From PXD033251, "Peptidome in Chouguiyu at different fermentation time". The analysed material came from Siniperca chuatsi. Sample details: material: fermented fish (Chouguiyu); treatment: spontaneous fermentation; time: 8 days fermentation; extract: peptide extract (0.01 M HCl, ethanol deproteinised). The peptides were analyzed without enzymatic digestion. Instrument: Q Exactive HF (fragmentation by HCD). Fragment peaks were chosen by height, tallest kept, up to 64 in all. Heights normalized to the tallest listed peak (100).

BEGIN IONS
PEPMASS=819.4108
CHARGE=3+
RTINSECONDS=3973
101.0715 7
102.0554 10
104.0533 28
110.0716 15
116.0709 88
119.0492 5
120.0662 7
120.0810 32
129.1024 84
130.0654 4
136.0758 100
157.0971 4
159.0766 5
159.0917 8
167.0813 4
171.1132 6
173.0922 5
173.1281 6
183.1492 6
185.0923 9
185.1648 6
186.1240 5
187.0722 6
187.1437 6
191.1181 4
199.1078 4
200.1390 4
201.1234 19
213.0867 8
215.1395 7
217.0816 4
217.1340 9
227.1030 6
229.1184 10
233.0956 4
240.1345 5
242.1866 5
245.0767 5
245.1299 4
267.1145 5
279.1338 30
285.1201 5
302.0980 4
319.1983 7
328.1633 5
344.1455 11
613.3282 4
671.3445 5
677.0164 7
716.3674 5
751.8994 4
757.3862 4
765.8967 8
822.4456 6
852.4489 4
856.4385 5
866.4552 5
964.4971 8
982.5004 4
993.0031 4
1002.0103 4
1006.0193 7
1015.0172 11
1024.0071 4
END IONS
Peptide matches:
1. DIDIRKDLYANNVLSGGTTMYP 90%
Elemental formula: C107H170N28O36S
Error: +2.1 ppm
Intensity explained: 49%
Backbone bonds with an ion: 10 of 21
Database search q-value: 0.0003
From protein: Skeletal muscle alpha-actin (Q6TKP3)
Protein positions: 288-309
Observed mass: 2455.211 Da
Order not fixed by the main ion series: D1-I2, I4-R5, K6-D7, L8-N12, S15-T19
Peak identities: 116.0709 y1, 279.1338 y2, 229.1184 b2, 344.1455 b3, 613.3282 b5, 856.4385 b7, 716.3674 b12++, 765.8967 b13++, 822.4456 b14++, 1024.0071 b19++, 757.3862 b13-NH3++, 964.4971 b18-H2O++, 1015.0172 b19-H2O++, 201.1234 a2, 159.0766 internal GT, 233.0956 internal TM, 328.1633 internal NNV, 104.0533 immonium M, 136.0758 immonium Y